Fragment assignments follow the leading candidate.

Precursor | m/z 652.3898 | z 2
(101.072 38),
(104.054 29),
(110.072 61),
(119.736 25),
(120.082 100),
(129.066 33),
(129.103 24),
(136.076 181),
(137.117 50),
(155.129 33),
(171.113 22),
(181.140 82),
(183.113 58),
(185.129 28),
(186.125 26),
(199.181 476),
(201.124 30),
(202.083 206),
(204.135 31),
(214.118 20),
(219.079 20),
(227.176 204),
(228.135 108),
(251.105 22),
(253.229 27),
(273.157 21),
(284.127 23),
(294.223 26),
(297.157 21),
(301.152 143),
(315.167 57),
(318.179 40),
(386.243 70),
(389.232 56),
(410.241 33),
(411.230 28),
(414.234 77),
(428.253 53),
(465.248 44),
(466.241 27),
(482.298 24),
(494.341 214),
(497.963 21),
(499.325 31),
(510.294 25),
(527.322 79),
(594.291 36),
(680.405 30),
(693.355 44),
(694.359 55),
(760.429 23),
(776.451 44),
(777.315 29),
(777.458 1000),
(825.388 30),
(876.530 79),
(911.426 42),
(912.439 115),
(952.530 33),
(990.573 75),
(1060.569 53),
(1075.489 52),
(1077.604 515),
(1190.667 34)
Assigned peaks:
- y1, 181.140
- IS-H2O internal, 183.113
- NV-CO internal, 186.125
- a2, 199.181
- IS internal, 201.124
- SN internal, 202.083
- NV internal, 214.118
- b2, 227.176
- PAD internal, 284.127
- y2, 294.223
- ISN-H2O internal, 297.157
- SNV internal, 301.152
- ISN internal, 315.167
- y7²⁺, 389.232
- b4-H2O, 410.241
- b4-NH3, 411.230
- ISNV internal, 414.234
- b4, 428.253
- y4, 494.341
- a5, 499.325
- b5-NH3, 510.294
- b5, 527.322
- y6, 680.405
- y7-NH3, 760.429
- y7, 777.458
- y8, 876.530
- y9, 990.573
- y10-NH3, 1060.569
- y10, 1077.604
Peptide candidates:
- IISNVPADSLIR(+6) (prob. 0.99)
PTMs: a heavy SILAC label on R12 | Theoretical neutral mass: 1302.7603 Da | Precursor mass error: +3.7 ppm | Intensity explained: 70% | Backbone bonds with an ion: 8 of 11 | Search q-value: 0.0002 | Measured neutral mass: 1302.765 Da | Order not shown by the fragments: A7-D8, S9-L10

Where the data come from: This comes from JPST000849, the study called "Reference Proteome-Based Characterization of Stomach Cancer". The sample was taken from Homo sapiens. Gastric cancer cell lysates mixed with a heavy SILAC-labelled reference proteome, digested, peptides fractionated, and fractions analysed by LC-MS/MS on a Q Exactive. Recorded for this sample: strain: SNU-16; material: cells; health: stomach cancer; fraction: fraction 6. Digestion of the proteins employed trypsin. Which instrument and fragmentation? Q Exactive and HCD.